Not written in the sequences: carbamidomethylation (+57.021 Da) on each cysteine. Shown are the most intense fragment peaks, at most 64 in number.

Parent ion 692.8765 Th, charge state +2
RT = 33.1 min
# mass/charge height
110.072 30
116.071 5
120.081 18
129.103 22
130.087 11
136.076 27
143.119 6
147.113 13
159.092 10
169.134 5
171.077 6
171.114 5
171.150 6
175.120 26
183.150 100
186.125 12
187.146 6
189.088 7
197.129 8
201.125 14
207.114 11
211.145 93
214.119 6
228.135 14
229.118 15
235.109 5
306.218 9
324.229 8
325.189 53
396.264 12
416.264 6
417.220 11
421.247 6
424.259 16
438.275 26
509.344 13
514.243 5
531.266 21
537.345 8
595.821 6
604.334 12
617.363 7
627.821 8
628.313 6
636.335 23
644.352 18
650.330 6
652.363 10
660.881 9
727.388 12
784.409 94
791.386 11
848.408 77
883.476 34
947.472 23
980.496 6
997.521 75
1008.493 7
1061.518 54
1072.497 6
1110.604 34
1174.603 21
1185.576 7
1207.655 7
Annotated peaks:
175.120 y1
183.150 a2
186.125 int. NV-CO
211.145 b2
214.119 int. NV
228.135 int. IN
306.218 b3-H2O
324.229 b3
325.189 int. PIN
417.220 y4
421.247 b4-NH3
424.259 int. PINV
438.275 b4
509.344 a5
514.243 y5-NH3
531.266 y5
537.345 b5
604.334 y12-CH4SO++
627.821 y12-NH3++
628.313 int. PINVGM[Oxidation]
636.335 y12++
644.352 y6
727.388 y7-CH4SO
784.409 y8-CH4SO
791.386 y7
848.408 y8
883.476 y9-CH4SO
947.472 y9
997.521 y10-CH4SO
1061.518 y10
1110.604 y11-CH4SO
1174.603 y11
1207.655 y12-CH4SO
Peptide candidates:
- LPINVGM[Oxidation]LNGGQR [0.99]
Calculated mass: 1383.7293 Da
Precursor mass error: +6.6 ppm
Bond coverage: 10 of 12
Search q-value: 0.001
From protein: Triacylglycerol hydrolase DDHD2 (DDHD2, O94830)
Location: 646-658
Specificity: one end was not made by the enzyme
Residues the ladder does not order: G10-Q12

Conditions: Sample species: Homo sapiens. Recorded for this sample: strain: 293T; material: cell lysate; genotype: FLAG-DDHD2 overexpression; treatment: oleic acid; extract: anti-FLAG immunoprecipitation. The peptides result from digestion with trypsin. Instrument: Orbitrap Fusion Lumos (fragmentation by HCD).